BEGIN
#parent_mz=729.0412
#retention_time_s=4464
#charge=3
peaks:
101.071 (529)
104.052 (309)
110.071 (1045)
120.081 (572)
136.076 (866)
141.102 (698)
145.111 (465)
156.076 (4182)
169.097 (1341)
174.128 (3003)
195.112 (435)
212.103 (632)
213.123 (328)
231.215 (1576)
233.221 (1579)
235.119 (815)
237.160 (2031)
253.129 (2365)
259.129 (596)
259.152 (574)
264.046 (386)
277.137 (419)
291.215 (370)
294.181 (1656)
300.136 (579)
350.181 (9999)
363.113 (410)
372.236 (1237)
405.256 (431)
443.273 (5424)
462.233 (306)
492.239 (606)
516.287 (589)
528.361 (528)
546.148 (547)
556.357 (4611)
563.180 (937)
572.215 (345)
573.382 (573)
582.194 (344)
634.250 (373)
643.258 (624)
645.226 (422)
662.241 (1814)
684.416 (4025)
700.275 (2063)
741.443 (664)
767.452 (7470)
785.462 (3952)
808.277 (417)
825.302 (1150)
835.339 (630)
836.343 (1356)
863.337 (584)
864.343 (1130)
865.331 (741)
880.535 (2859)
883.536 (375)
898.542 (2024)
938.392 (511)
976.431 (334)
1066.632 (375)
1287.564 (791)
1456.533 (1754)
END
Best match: (itraq4)-NLALQTLPAMC(mmts)NVYIPPH, confident
Calculated monoisotopic mass: 2184.1016 Da
Precursor error: +0.1 ppm
Bonds covered: 11 of 17
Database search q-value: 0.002
Precursor neutral mass: 2184.102 Da
Order taken from the database: P8-A9, M10-I15
Explained peaks:
y(1)+ 156.08
y(2)+ 253.13
y(3)+ 350.18
y(11)+ 1287.56
b(1)+ 259.15
b(2)+ 372.24
b(3)+ 443.27
b(4)+ 556.36
b(5)+ 684.42
b(6)+ 785.46
b(7)+ 898.54
b(9)+ 1066.63
y(2)-H2O+ 235.12
b(6)-H2O+ 767.45
b(7)-H2O+ 880.54
a(4)+ 528.36
int(PA-CO) 141.10
int(PA) 169.10
int(PP) 195.11
int(C(mmts)N) 264.05
int(PAM) 300.14
int(C(mmts)NV) 363.11
int(PAMC(mmts)N) 563.18
int(PAMC(mmts)NV) 662.24
Imm-Q 101.07
Imm-M 104.05
Imm-H 110.07
Imm-Y 136.08

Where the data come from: Species listed for the study: Triticum aestivum and Triticum turgidum subsp. durum. Experimental condition: material: wholemeal flour (grain); extract: total extractable protein (50% 1-propanol, Tris-HCl, DTT), tryptic peptides; itraq mix: control cultivar (114, 116) and ATI-silenced line (115, 117). The peptides result from digestion with trypsin. Acquisition instrument: Q Exactive HF.